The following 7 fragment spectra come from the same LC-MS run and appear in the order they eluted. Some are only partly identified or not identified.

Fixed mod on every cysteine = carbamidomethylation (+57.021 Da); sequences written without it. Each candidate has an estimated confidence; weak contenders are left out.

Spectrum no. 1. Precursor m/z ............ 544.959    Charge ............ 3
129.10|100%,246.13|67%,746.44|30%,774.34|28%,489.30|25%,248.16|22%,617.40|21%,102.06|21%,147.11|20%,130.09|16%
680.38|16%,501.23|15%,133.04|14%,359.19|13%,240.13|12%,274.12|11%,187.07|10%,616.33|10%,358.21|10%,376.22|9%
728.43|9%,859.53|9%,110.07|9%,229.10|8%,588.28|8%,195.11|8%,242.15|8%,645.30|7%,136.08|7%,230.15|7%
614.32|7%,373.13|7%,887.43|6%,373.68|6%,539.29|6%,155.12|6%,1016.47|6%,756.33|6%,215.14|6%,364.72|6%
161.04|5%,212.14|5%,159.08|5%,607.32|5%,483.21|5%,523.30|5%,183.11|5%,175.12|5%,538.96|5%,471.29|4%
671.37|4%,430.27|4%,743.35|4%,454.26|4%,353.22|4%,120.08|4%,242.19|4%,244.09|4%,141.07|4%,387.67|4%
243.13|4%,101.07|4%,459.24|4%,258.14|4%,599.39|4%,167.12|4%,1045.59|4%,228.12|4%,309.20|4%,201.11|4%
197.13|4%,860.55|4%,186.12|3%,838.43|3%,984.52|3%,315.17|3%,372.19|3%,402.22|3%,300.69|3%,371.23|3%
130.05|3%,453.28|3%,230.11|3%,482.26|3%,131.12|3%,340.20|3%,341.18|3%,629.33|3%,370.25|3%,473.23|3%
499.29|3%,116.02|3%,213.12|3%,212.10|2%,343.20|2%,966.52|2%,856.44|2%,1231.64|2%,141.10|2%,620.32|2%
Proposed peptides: {"CLKGEGEIEKLQTK": "99%"}
Mods: only the fixed ones
Taxon: Homo sapiens
Precursor neutral mass: 1631.855 Da
Assignments: 129.10 = y1-H2O, 246.13 = a2, 746.44 = y6, 774.34 = b7, 489.30 = y4, 248.16 = y2, 617.40 = y5, 102.06 = Imm-E, 147.11 = y1, 130.09 = y1-NH3, 680.38 = y12++, 133.04 = a1, 359.19 = y3-NH3, 240.13 = internal-EK-H2O, 274.12 = b2, 187.07 = internal-GE, 616.33 = y11++, 358.21 = y3-H2O, 376.22 = y3, 728.43 = y6-H2O, 859.53 = y7, 588.28 = b5, 242.15 = internal-LQ, 645.30 = b6, 230.15 = y2-H2O, 373.13 = internal-GEGE, 887.43 = b8, 539.29 = prec-NH3+++, 1016.47 = b9, 756.33 = b7-H2O, 215.14 = internal-EI-CO, 364.72 = y6-H2O++, 159.08 = internal-GE-CO, 607.32 = y11-H2O++, 523.30 = y9++, 538.96 = prec-H2O+++, 471.29 = y4-H2O, 671.37 = y12-H2O++, 430.27 = y7++, 353.22 = internal-IEK-H2O, 242.19 = internal-LK, 244.09 = internal-GEG, 387.67 = b7++, 243.13 = internal-EI, 101.07 = Imm-Q, 459.24 = b4, 258.14 = internal-EK, 599.39 = y5-H2O, 1045.59 = y9, 309.20 = y5++, 186.12 = internal-KG, 315.17 = internal-KGE, 402.22 = b3, 300.69 = y5-NH3++, 371.23 = internal-IEK, 230.11 = internal-QT, 629.33 = b11++, 370.25 = internal-KLQ, 499.29 = internal-EKLQ, 212.10 = internal-QT-H2O, 343.20 = internal-LQT, 1231.64 = y11, 620.32 = b11-H2O++

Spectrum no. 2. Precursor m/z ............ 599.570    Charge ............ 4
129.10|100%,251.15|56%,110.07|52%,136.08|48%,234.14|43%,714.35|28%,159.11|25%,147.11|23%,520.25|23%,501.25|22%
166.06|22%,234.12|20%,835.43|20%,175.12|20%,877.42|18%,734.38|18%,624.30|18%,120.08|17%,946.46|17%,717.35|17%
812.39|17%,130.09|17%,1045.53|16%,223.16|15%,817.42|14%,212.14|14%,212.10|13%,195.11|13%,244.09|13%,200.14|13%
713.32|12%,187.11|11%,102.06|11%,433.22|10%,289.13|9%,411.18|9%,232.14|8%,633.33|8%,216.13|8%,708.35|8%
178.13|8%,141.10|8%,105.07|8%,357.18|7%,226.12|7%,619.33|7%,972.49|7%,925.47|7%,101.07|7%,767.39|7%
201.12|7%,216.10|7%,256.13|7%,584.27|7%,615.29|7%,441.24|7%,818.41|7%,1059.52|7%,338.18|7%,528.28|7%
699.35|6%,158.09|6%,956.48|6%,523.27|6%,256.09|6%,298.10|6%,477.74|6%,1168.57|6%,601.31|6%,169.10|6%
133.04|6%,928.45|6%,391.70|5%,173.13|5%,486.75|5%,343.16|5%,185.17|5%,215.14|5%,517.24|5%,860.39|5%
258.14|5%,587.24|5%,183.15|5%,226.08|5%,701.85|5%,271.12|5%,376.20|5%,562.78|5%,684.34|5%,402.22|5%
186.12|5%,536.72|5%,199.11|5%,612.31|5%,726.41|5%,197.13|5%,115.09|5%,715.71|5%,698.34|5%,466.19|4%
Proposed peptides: {"LHCKIDKVNEIVETNRPDSK": "90%"}
Mods: only the fixed ones
Taxon: Homo sapiens
Precursor neutral mass: 2394.251 Da
Assignments: 129.10 = y1-H2O, 251.15 = b2, 110.07 = Imm-H, 234.14 = y2, 147.11 = y1, 501.25 = internal-ETNR, 946.46 = y8, 130.09 = y1-NH3, 1045.53 = y9, 223.16 = a2, 817.42 = y7, 102.06 = Imm-E, 411.18 = b3, 216.13 = y2-H2O, 357.18 = internal-NEI, 619.33 = b10++, 767.39 = b6, 523.27 = y9++, 133.04 = Imm-C(cam), 928.45 = y8-H2O, 343.16 = internal-VNE, 402.22 = internal-CKI, 715.71 = y18+++

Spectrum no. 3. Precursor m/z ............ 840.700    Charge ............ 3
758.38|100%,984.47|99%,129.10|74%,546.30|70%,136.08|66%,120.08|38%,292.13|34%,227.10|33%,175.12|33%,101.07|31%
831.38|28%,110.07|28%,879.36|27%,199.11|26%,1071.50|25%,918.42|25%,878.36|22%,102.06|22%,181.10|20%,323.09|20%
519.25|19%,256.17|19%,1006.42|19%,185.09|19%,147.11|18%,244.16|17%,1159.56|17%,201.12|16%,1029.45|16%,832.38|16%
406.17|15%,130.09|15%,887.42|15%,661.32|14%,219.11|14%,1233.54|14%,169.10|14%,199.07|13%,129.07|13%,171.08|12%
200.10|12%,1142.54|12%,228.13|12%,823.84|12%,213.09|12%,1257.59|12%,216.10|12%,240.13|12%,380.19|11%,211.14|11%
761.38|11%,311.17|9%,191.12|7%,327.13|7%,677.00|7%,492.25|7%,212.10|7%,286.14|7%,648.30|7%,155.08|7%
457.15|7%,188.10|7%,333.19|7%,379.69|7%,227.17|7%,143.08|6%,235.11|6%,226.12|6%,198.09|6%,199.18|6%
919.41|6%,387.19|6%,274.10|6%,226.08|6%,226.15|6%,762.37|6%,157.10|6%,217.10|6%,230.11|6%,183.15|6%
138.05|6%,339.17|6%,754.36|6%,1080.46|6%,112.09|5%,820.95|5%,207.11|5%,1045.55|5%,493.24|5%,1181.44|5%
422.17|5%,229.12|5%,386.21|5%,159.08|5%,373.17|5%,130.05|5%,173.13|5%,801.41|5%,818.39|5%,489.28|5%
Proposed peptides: {"YQNLEN[+0.9840]DEDGAQASPEPDGGVGTR": "45%", "YQNLENDEDGAQASPEPDGGVGTR with an M+1 precursor": "40%", "YQNLENDEDGAQ[+0.9840]ASPEPDGGVGTR": "15%"}
Taxon: Homo sapiens
Precursor neutral mass: 2519.078 Da
Assignments (best match): 758.38 = y8, 984.47 = y10, 546.30 = y6, 136.08 = Imm-Y, 292.13 = b2, 175.12 = y1, 101.07 = Imm-Q, 1071.50 = y11, 878.36 = b7, 102.06 = Imm-E, 519.25 = b4, 406.17 = b3, 887.42 = y9, 661.32 = y7, 1142.54 = y12, 327.13 = internal-PDGG, 648.30 = b5, 333.19 = y3, 379.69 = y8++, 112.09 = Imm-R-NH3, 489.28 = y5

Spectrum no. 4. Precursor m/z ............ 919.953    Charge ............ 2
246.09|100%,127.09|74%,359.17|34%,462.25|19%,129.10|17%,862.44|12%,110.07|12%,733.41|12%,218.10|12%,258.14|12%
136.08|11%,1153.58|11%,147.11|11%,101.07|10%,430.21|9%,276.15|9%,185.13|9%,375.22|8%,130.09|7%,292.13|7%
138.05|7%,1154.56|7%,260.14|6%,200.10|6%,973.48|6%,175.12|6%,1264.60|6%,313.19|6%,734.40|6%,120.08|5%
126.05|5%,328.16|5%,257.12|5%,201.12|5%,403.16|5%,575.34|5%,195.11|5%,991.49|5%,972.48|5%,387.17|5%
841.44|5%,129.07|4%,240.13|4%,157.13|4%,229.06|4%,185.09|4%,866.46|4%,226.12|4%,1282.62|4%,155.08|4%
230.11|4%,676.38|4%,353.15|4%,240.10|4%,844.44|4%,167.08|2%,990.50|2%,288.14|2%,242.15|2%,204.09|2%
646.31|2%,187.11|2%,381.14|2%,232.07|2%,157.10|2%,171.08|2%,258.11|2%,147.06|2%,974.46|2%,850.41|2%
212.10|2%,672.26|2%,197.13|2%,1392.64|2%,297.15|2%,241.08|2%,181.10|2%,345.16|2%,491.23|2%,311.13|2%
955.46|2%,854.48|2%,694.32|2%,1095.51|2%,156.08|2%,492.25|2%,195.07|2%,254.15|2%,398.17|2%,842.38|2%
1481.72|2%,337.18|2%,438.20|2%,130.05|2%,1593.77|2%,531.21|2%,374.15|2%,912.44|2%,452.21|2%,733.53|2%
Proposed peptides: {"[+43.0058]-AMLAQQYQEGTLSVEK": "99%"}
Mods: carbamylation on the N-terminus
Taxon: Homo sapiens
Precursor neutral mass: 1837.891 Da
Assignments: 246.09 = b2, 359.17 = b3, 462.25 = y4, 129.10 = y1-H2O, 862.44 = y8, 733.41 = y7, 218.10 = a2, 258.14 = y2-H2O, 136.08 = Imm-Y, 1153.58 = y10, 147.11 = y1, 101.07 = Imm-Q, 430.21 = b4, 276.15 = y2, 185.13 = internal-LA, 375.22 = y3, 130.09 = y1-NH3, 292.13 = internal-QY, 200.10 = internal-AQ, 973.48 = y9-NH3, 1264.60 = y11-NH3, 313.19 = internal-LAQ, 328.16 = internal-AQQ, 257.12 = internal-QQ, 201.12 = internal-LS, 575.34 = y5, 157.13 = internal-LA-CO, 230.11 = internal-QE-CO, 676.38 = y6, 240.10 = internal-QE-H2O, 844.44 = y8-H2O, 990.50 = y9, 187.11 = internal-SV, 258.11 = internal-QE

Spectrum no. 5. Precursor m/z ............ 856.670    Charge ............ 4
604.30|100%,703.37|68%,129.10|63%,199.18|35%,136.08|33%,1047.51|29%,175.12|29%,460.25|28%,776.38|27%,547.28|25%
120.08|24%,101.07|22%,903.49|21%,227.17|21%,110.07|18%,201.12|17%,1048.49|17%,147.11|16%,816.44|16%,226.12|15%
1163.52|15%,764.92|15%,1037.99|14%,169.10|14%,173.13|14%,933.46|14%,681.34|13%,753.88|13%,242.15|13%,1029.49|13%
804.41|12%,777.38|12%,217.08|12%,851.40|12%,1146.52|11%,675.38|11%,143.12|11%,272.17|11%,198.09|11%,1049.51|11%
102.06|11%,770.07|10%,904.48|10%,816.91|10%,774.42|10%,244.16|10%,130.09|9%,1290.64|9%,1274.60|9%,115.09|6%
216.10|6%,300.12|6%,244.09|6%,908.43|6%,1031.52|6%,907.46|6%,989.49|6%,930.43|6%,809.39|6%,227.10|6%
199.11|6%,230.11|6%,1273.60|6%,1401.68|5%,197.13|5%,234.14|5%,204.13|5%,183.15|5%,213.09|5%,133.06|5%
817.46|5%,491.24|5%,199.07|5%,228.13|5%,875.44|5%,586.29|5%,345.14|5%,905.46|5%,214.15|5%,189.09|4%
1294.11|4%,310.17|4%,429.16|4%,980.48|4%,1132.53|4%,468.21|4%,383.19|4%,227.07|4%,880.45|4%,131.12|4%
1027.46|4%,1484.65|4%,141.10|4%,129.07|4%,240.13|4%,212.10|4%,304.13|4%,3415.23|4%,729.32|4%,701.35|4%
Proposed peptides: {"ERIYLEENPEKSETIQDTDTQSLVGSPSTR with an M+1 precursor": "90%"}
Mods: none
Taxon: Homo sapiens
Precursor neutral mass: 3422.651 Da (M+1 peak)
Assignments: 604.30 = y6, 703.37 = y7, 136.08 = Imm-Y, 1047.51 = b8, 175.12 = y1, 460.25 = y4, 547.28 = y5, 101.07 = Imm-Q, 903.49 = y9, 1037.99 = b17++, 933.46 = b7, 1029.49 = b8-H2O, 804.41 = b6, 851.40 = b14-NH3++, 675.38 = b5, 102.06 = a1, 1274.60 = b10 isotope, 907.46 = b15-H2O++, 809.39 = b13++, 1273.60 = b10, 1401.68 = b11, 586.29 = y6-H2O, 345.14 = internal-QDT, 980.48 = b16++, 701.35 = b11++

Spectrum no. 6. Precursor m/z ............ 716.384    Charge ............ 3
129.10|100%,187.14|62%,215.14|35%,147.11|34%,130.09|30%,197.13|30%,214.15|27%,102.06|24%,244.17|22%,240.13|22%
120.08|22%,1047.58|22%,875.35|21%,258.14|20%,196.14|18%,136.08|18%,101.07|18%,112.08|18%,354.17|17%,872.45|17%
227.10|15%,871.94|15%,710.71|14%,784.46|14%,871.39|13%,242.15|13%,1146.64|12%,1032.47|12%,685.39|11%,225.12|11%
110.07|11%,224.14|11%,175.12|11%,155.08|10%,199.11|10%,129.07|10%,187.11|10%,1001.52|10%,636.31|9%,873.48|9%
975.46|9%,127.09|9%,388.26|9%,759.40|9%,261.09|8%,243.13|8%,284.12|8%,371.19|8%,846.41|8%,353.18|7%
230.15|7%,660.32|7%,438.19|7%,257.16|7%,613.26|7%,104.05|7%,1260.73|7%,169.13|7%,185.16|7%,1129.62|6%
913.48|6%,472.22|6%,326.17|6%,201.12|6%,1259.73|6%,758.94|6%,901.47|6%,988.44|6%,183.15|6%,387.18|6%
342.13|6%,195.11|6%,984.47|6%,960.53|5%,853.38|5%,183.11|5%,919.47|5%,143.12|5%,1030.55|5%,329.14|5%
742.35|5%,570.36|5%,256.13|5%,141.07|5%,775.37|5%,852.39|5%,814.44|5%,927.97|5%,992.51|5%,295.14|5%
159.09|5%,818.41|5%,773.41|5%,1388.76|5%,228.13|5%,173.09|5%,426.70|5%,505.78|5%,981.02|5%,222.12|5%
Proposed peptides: {"QLEMEKEIVSSTRLDLQK": "99%"}
Mods: none
Taxon: Homo sapiens
Precursor neutral mass: 2146.130 Da
Assignments: 129.10 = y1-H2O, 147.11 = y1, 130.09 = y1-NH3, 214.15 = a2, 102.06 = Imm-E, 1047.58 = y9, 258.14 = y2-NH3, 101.07 = a1, 354.17 = b3-NH3, 871.94 = b15-NH3++, 710.71 = prec-NH3+++, 871.39 = b7-NH3, 242.15 = b2, 1146.64 = y10, 225.12 = b2-NH3, 224.14 = b2-H2O, 1001.52 = y17-NH3++, 388.26 = y3, 371.19 = b3, 353.18 = b3-H2O, 257.16 = y2-H2O, 613.26 = b5-H2O, 104.05 = Imm-M, 1260.73 = y11 isotope, 1129.62 = y10-NH3, 1259.73 = y11, 758.94 = y13++, 387.18 = internal-EKE, 984.47 = b8-NH3, 960.53 = y8, 1030.55 = y9-NH3, 742.35 = b6-NH3, 927.97 = b16-H2O++, 992.51 = b17-NH3++, 1388.76 = y12

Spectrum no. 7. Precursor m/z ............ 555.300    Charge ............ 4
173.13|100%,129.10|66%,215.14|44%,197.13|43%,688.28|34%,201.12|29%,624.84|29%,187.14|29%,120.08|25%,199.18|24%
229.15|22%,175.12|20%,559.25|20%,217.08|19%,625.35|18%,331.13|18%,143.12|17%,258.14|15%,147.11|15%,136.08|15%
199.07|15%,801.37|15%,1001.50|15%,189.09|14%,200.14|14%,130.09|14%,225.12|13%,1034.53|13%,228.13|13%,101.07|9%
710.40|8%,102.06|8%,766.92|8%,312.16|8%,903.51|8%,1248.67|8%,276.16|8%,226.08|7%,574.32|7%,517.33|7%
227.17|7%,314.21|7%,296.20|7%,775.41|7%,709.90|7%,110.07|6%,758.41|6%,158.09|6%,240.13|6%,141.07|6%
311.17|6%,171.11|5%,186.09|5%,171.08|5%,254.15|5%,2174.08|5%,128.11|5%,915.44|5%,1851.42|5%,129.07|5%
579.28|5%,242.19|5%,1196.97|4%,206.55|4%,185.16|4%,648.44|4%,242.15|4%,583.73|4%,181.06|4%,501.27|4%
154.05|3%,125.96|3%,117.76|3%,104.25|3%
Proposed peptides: {"ELSENINAVTLMKEELKEK": "90%"}
Mods: none
Taxon: Homo sapiens
Precursor neutral mass: 2217.171 Da
Assignments: 129.10 = y1-H2O, 215.14 = a2, 624.84 = y10++, 331.13 = internal-SEN, 258.14 = y2-H2O, 147.11 = y1, 130.09 = y1-NH3, 225.12 = b2-H2O, 1034.53 = y8, 710.40 = y12++ isotope, 102.06 = a1, 766.92 = y13++, 312.16 = b3-H2O, 903.51 = y7, 1248.67 = y10, 276.16 = y2, 574.32 = y9++, 517.33 = y4, 314.21 = internal-VTL, 296.20 = internal-VTL-H2O, 775.41 = y6, 709.90 = y12++, 758.41 = y13-NH3++

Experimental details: Sample: Homo sapiens. Sample conditions: strain: ZR-75-1; material: cultured breast cancer cells; health: breast carcinoma cell line; method: label-free LC-MS/MS, Q Exactive. Protein digestion was performed with trypsin. Fragmentation by HCD.